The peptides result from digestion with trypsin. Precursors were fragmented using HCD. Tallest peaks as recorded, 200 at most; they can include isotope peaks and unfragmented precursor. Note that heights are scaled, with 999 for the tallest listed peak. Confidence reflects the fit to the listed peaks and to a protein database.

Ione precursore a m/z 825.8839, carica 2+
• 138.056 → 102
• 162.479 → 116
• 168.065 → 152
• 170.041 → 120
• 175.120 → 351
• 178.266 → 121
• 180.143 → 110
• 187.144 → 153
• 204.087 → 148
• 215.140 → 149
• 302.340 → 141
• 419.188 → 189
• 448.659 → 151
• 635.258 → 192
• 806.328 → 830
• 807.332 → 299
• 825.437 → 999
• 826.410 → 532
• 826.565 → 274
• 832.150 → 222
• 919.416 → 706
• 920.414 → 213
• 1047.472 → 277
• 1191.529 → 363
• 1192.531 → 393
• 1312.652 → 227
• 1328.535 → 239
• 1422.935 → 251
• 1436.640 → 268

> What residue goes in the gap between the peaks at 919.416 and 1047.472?
The spacing of 128.056 matches glutamine (Q), whose residue mass is 128.059.

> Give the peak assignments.
y1 (175.120); y3 (419.188); y5 (635.258); y7 (806.328); y8 (919.416); y9 (1047.472); y11 (1191.529); y14 (1436.640); b2 (215.140); a2 (187.144); y7 M+1 (807.332); y8 M+1 (920.414); y11 M+1 (1192.531)

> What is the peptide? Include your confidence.
LTSGTGSQLGNTDEDR
Chance of being right: 99%

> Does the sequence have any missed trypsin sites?
The peptide contains none.

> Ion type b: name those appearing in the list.
b2.

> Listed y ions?
y1, y3, y5, y7, y8, y9, y11 and y14.